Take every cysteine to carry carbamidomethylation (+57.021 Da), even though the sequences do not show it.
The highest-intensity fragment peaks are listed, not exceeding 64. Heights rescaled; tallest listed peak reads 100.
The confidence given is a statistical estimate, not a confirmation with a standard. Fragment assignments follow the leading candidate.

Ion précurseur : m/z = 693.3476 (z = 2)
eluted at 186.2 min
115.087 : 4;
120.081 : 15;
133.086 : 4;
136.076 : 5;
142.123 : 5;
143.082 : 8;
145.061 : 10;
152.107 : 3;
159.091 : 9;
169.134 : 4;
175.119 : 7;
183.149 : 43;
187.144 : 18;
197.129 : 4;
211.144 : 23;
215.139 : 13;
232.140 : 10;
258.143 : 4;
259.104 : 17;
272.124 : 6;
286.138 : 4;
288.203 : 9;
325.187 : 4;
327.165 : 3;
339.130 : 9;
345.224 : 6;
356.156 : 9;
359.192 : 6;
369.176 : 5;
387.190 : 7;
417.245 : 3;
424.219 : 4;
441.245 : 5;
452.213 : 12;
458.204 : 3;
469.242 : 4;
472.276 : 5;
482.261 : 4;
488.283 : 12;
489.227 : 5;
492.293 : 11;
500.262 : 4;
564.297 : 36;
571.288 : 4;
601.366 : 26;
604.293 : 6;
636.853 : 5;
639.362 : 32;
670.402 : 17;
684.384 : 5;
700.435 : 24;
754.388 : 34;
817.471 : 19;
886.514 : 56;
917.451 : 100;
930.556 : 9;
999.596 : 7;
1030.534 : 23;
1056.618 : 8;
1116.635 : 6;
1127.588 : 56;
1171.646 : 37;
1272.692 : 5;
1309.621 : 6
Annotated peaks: 175.119 = y1+; 232.140 = y2+; 345.224 = y3+; 492.293 = y4+; 639.362 = y5+; 754.388 = y6+; 917.451 = y7+; 1030.534 = y8+; 1127.588 = y9+; 564.297 = y9++; 145.061 = b2+; 259.104 = b3+; 356.156 = b4+; 469.242 = b5+; 339.130 = b4-NH3+; 452.213 = b5-NH3+; 441.245 = a5+; 183.149 = int. PI-CO; 211.144 = int. PI; 325.187 = int. NPI; 120.081 = imm F; 136.076 = imm Y
ID: SGNPIYDFFLGR (very high, 99%)
Theoretical neutral mass: 1384.6776 Da
Error: +2.2 ppm
Explained intensity: 54%
Bonds covered: 10 of 11
Neutral mass: 1384.681 Da
Order not fixed by the main ion series: S1-G2

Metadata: Origin (species): Homo sapiens. The sample: material: prostate tissue, FFPE radical prostatectomy; extract: whole cell protein extract, FASP digest; method: super-SILAC spike-in, SAX fractionation, Q Exactive. Method used for fragmentation: HCD.